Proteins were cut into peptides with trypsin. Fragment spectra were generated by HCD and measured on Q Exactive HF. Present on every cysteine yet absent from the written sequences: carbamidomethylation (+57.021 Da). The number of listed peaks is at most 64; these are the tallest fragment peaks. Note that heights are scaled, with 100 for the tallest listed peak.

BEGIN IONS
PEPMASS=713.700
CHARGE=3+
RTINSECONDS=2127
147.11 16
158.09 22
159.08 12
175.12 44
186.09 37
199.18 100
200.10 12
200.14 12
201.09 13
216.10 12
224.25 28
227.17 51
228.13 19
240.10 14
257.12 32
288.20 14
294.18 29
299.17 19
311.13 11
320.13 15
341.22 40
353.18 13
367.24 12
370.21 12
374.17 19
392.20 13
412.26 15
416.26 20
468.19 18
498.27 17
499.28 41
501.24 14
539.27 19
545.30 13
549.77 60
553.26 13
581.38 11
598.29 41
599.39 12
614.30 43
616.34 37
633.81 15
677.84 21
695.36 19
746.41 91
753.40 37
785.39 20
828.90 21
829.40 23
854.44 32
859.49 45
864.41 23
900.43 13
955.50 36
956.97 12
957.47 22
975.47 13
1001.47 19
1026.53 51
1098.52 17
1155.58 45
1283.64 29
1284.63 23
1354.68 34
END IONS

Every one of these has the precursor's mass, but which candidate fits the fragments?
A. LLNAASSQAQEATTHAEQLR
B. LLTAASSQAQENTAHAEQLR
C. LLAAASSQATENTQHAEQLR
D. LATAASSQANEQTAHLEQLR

A, LLNAASSQAQEATTHAEQLR. Matches (b and y ions) = 20 for A, 8 for B, 8 for C and 4 for D.

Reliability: 99%
Assignments:
- 175.12: y1
- 288.20: y2
- 416.26: y3
- 545.30: y4
- 616.34: y5
- 753.40: y6
- 854.44: y7
- 955.50: y8
- 1026.53: y9
- 1155.58: y10
- 1283.64: y11
- 1354.68: y12
- 677.84: y12^2
- 785.39: y14^2
- 828.90: y15^2
- 864.41: y16^2
- 956.97: y18^2
- 227.17: b2
- 341.22: b3
- 412.26: b4
- 158.09: y1-NH3
- 633.81: y11-NH3^2
- 199.18: a2
- 159.08: internal AS
- 186.09: internal NA
- 200.10: internal QA
- 200.14: internal LN-CO
- 201.09: internal EA
- 216.10: internal SQ
- 228.13: internal LN
- 257.12: internal NAA
- 299.17: internal LNA
- 370.21: internal LNAA
- 374.17: internal ASSQ
- 829.40: y15^2 13C
- 957.47: y18^2 13C